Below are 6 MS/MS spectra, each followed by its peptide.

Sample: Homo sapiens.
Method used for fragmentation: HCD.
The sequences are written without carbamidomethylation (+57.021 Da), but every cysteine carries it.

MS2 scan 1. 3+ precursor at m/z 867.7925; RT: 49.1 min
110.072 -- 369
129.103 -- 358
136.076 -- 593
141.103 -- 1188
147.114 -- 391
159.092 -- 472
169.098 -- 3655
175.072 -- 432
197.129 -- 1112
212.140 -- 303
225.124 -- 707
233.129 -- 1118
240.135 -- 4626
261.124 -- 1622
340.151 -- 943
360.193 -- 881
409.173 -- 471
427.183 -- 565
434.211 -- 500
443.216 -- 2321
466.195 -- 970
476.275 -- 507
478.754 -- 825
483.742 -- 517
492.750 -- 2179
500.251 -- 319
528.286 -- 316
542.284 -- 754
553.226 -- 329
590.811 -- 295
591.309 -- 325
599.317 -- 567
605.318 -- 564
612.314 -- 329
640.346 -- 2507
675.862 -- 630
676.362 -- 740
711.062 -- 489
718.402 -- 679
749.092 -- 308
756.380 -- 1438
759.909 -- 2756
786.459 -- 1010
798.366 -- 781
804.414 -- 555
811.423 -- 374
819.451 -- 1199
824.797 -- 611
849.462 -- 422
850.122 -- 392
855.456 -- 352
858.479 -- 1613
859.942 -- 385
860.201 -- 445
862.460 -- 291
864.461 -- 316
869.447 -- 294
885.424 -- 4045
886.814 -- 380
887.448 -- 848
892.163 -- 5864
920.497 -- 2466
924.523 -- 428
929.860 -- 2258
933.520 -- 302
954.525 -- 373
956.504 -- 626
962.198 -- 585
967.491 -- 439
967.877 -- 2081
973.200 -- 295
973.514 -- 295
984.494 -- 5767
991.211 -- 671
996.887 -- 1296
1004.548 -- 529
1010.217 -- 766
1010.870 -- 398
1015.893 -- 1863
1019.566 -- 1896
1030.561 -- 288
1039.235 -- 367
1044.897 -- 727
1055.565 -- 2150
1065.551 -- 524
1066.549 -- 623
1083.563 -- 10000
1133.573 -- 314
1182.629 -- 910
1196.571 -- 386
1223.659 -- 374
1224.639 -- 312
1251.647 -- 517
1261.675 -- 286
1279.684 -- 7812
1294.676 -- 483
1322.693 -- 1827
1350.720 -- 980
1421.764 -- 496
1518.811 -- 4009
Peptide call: [+43.0058]-AIKWVDEVVPAAPYVTTLETLDK - highly likely, 90%
Calculated monoisotopic mass: 2600.3738 Da
Error: -7.0 ppm
Source protein: Ethanolamine-phosphate cytidylyltransferase (PCYT2, Q99447)
Protein's organism: Homo sapiens
Peak labels:
y1-H2O: 129.103
Imm-Y: 136.076
y1: 147.114
Imm-W: 159.092
int(PAA): 240.135
int(PYV): 360.193
int(VDEV): 443.216
y4: 476.275
int(PAAPY): 500.251
int(PAAPYV): 599.317
y5: 605.318
y11 2+: 640.346
y12 2+: 675.862
y12 2+ isotope: 676.362
y6: 718.402
y14 2+: 759.909
y7: 819.451
y8: 920.497
b8-NH3: 967.491
y9: 1019.566
y10: 1182.629
y11-H2O: 1261.675
y11: 1279.684
y12: 1350.720
y13: 1421.764
y14: 1518.811

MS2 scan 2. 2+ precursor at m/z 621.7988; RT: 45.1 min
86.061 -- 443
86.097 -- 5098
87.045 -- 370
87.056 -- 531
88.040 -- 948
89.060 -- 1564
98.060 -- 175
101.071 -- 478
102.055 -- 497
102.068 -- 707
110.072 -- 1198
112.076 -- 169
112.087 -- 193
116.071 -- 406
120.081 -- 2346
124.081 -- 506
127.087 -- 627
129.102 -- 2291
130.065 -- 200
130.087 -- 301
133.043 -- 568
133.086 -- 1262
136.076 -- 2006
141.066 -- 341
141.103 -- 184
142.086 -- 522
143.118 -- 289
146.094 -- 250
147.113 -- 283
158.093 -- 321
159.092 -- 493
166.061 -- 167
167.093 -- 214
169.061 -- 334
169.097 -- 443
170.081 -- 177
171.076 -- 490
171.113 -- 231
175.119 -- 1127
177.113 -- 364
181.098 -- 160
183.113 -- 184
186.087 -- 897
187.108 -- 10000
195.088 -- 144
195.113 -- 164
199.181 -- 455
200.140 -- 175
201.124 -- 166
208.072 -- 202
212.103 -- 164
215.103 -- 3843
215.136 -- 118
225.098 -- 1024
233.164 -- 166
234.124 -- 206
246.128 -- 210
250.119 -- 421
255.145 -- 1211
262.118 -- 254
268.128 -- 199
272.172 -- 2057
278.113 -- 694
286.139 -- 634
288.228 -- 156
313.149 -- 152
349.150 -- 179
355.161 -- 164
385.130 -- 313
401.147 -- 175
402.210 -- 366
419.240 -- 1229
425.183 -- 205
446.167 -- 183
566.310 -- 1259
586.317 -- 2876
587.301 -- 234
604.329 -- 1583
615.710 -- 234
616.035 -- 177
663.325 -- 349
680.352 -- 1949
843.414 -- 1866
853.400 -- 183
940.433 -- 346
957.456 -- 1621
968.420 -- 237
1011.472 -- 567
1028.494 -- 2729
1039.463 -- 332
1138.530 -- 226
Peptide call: DVANYNFFPR - almost certain, 99%
Calculated monoisotopic mass: 1241.5829 Da
Error: +0.1 ppm
Source protein: 72 kDa type IV collagenase (MMP2, P08253)
Protein's organism: Homo sapiens
Peak labels:
Imm-N: 87.056
a1: 88.040
Imm-R-NH3: 112.087
Imm-F: 120.081
Imm-Y: 136.076
int(VA-CO): 143.118
y1-NH3: 158.093
int(VA): 171.113
y1: 175.119
int(AN): 186.087
a2: 187.108
b2: 215.103
int(NF-CO): 234.124
int(NY-CO): 250.119
y2-NH3: 255.145
int(NF): 262.118
b3-H2O: 268.128
y2: 272.172
int(NY): 278.113
b3: 286.139
int(ANY): 349.150
y3-NH3: 402.210
y3: 419.240
int(YNF): 425.183
y4: 566.310
y5-NH3: 663.325
y5: 680.352
y6: 843.414
y7-NH3: 940.433
y7: 957.456
y8-NH3: 1011.472
y8: 1028.494

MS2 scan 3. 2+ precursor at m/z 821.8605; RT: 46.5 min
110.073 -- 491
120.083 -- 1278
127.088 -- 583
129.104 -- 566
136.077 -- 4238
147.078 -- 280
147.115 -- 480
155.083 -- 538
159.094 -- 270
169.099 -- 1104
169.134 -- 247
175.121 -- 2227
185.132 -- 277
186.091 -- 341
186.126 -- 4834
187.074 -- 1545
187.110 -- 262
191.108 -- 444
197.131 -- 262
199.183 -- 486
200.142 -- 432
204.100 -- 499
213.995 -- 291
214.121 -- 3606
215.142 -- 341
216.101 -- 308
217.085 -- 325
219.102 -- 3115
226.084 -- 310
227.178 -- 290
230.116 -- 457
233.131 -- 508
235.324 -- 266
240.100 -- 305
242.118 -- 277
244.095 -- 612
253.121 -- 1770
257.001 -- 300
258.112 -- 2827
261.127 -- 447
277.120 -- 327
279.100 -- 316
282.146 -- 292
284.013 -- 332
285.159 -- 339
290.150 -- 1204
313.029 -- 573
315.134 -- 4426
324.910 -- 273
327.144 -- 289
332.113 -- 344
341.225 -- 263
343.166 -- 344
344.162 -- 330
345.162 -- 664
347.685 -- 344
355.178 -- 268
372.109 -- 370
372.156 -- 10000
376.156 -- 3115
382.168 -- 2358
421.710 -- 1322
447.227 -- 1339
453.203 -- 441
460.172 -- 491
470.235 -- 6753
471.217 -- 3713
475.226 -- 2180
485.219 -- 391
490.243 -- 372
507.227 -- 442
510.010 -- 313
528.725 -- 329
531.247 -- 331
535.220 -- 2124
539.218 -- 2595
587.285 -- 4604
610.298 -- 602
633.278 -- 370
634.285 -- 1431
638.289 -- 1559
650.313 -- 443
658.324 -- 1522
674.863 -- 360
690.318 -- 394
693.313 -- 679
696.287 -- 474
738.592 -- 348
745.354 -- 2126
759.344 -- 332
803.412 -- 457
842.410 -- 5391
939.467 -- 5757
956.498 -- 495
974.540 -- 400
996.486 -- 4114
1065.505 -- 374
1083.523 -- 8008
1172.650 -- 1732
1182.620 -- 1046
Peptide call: TDDQVSGPPSAPAEDR at M+1 - highly likely, 85%
Calculated monoisotopic mass: 1640.7278 Da
Source protein: Protein TFG (TFG, Q92734)
Protein's organism: Homo sapiens
Peak labels:
y1: 175.121
b2: 217.085
int(SGP): 242.118
int(PPS): 282.146
y2: 290.150
b3: 332.113
int(DQV): 343.166
y8 2+: 421.710
b4: 460.172
y9 2+: 470.235
y5: 587.285
y6: 658.324
y7: 745.354
y8: 842.410
y9: 939.467
y10: 996.486
y11-H2O: 1065.505
y11: 1083.523

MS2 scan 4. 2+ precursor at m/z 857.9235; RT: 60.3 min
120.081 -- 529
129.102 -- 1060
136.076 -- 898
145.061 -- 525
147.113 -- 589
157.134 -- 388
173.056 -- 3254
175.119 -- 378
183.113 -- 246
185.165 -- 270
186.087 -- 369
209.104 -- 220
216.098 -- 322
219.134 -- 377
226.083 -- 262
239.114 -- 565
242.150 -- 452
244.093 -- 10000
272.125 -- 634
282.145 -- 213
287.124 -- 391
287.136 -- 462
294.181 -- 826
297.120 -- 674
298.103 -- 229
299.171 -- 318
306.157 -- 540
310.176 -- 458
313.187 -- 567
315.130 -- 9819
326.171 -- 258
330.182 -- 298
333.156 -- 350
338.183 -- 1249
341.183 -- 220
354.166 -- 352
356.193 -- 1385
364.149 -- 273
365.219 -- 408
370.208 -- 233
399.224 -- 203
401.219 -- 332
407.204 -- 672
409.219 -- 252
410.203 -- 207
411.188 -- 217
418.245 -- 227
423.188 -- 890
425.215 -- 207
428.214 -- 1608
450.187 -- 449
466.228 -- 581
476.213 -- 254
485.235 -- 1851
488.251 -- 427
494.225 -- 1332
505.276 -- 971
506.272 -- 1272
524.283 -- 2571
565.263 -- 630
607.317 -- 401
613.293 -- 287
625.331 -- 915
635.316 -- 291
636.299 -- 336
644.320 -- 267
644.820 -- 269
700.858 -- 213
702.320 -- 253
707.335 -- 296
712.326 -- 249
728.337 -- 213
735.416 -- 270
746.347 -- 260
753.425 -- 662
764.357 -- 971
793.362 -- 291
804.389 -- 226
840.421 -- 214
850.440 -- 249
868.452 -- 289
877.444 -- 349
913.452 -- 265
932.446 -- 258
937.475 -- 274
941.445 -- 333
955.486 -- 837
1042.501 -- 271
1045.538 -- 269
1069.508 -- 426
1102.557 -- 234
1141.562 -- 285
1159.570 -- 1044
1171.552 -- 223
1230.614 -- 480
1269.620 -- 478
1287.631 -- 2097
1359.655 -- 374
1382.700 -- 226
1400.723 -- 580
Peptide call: [+43.0058]-EAALGAGFSDKTPAHTV - almost certain, 99%
Calculated monoisotopic mass: 1713.8322 Da
Error: +0.1 ppm
Source protein: Trifunctional enzyme subunit beta, mitochondrial (HADHB, P55084)
Protein's organism: Homo sapiens
Peak labels:
Imm-F: 120.081
a1: 145.061
b1: 173.056
int(GAG): 186.087
int(AH): 209.104
a2: 216.098
y2: 219.134
b2-H2O: 226.083
int(HT): 239.114
int(ALG): 242.150
b2: 244.093
a3: 287.136
b3-H2O: 297.120
int(LGAG): 299.171
int(PAH): 306.157
int(AALG): 313.187
b3: 315.130
int(GAGF): 333.156
y3-H2O: 338.183
y3: 356.193
int(TPAH): 407.204
y4-H2O: 409.219
b4-H2O: 410.203
b4: 428.214
b5: 485.235
y5-H2O: 506.272
y5: 524.283
y6-H2O: 607.317
b7: 613.293
y6: 625.331
y13-H2O 2+: 635.316
b13-NH3 2+: 636.299
y13 2+: 644.320
y13 2+ isotope: 644.820
y14 2+: 700.858
y7-H2O: 735.416
y7: 753.425
y8-H2O: 850.440
y8: 868.452
y9-H2O: 937.475
y9: 955.486
y10: 1102.557
y11-H2O: 1141.562
y11: 1159.570
y12: 1230.614
y13-H2O: 1269.620
y13: 1287.631
b14: 1359.655
y14-H2O: 1382.700
y14: 1400.723

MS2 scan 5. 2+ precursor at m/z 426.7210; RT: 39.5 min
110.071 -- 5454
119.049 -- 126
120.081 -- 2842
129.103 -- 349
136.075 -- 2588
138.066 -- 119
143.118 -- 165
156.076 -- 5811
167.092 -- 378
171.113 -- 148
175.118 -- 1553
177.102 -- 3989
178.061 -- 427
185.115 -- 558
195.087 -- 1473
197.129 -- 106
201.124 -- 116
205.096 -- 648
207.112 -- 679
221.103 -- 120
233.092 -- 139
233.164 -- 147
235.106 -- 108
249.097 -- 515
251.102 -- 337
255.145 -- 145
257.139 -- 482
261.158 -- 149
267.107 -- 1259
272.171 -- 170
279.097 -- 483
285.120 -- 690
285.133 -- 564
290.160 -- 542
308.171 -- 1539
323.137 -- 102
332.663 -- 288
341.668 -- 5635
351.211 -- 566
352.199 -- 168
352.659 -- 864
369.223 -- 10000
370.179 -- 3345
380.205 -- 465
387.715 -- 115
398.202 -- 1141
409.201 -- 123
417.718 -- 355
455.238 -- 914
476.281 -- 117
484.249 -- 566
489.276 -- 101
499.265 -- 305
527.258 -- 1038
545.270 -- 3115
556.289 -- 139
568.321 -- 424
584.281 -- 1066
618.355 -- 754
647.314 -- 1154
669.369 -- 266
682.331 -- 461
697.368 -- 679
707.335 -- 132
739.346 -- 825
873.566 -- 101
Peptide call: LGHFLEH - almost certain, 99%
Calculated monoisotopic mass: 851.4290 Da
Error: -1.8 ppm
Source protein: D-2-hydroxyglutarate dehydrogenase, mitochondrial (D2HGDH, Q8N465)
Protein's organism: Homo sapiens
Peak labels:
Imm-H: 110.071
Imm-F: 120.081
y1-H2O: 138.066
a2: 143.118
y1: 156.076
int(GH-CO): 167.092
b2: 171.113
int(GH): 195.087
int(FL-CO): 233.164
int(HF-CO): 257.139
int(FL): 261.158
y2-H2O: 267.107
y2: 285.120
int(HF): 285.133
b3-H2O: 290.160
b3: 308.171
y5-H2O 2+: 332.663
y5 2+: 341.668
y6 2+: 370.179
y3: 398.202
precursor-H2O 2+: 417.718
b4: 455.238
y4-H2O: 527.258
y4: 545.270
b5: 568.321
a6: 669.369
y5: 682.331
b6: 697.368
y6: 739.346

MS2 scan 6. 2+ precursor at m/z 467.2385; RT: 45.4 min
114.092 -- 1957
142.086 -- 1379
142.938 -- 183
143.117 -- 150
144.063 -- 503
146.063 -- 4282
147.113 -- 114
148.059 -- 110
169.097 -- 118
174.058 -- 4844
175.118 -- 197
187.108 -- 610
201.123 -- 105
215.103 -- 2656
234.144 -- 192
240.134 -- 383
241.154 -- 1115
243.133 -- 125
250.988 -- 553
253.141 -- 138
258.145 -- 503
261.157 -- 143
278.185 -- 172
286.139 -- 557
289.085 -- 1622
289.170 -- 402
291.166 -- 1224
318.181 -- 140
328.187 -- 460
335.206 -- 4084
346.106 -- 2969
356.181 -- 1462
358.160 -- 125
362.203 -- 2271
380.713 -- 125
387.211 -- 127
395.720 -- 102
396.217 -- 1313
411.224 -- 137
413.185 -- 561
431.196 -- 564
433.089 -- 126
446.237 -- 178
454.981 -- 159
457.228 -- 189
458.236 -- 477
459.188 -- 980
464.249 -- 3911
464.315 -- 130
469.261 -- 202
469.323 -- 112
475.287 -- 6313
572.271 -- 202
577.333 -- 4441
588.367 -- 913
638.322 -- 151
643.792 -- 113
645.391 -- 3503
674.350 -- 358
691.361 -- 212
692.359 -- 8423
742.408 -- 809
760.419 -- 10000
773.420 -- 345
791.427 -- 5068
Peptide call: [+42.0106]-MDGIIAGSK - almost certain, 99%
Calculated monoisotopic mass: 932.4637 Da
Error: -1.4 ppm
Source protein: Liprin-beta-1 (PPFIBP1, Q86W92)
Protein's organism: Homo sapiens
Peak labels:
a1: 146.063
y1: 147.113
b1: 174.058
y2: 234.144
int(DGI): 286.139
b2: 289.085
y3: 291.166
b3: 346.106
y4: 362.203
y8 2+: 380.713
a4: 431.196
precursor-H2O 2+: 458.236
b4: 459.188
y5: 475.287
b5: 572.271
y6: 588.367
y7: 645.391
y8-H2O: 742.408
y8: 760.419